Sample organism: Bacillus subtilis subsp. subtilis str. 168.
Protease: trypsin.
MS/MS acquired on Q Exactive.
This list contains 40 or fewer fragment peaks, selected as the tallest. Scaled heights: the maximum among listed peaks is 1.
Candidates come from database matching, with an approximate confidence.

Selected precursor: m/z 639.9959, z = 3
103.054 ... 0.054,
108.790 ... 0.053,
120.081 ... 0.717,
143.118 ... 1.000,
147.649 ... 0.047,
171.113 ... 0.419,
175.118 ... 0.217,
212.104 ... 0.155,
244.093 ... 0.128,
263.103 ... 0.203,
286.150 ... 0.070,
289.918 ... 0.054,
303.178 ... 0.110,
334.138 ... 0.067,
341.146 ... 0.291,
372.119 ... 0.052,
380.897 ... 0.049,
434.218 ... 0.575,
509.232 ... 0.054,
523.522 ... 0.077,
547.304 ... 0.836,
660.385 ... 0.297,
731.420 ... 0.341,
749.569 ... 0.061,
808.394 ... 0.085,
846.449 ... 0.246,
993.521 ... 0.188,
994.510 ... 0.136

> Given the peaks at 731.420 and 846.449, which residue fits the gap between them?
The separation is 115.029, consistent with aspartate (D) at residue mass 115.027.

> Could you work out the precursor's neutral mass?
The value is 1916.966 Da, the product of (m/z − 1.00728) and 3.

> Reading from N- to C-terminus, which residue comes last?
Residue: arginine (R).

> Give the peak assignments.
a2 (143.118) | y4 (547.304) | imm(F) (120.081) | y3 (434.218) | b2 (171.113) | y6 (731.420) | y5 (660.385) | internal EPN (341.146) | y7 (846.449) | y1 (175.118) | internal FD (263.103) | y8 (993.521) | internal PN (212.104) | internal NE (244.093) | y2 (303.178) | b8-H2O (808.394) | y2-NH3 (286.150) | internal FDA (334.138)

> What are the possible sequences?
GIEPNESVVFDAILMQR
Chance of being right: 99%
Next best: none

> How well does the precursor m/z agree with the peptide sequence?
Using the theoretical m/z of 639.9961, one obtains an error of -0.4 ppm.

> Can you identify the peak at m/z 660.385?
The ion at m/z 660.385 is y5, corresponding to the last 5 residues (ILMQR), charge 1+.

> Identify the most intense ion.
The peak at m/z 143.118 is assigned to a2, which represents the first 2 residues (GI), charge 1+, minus CO.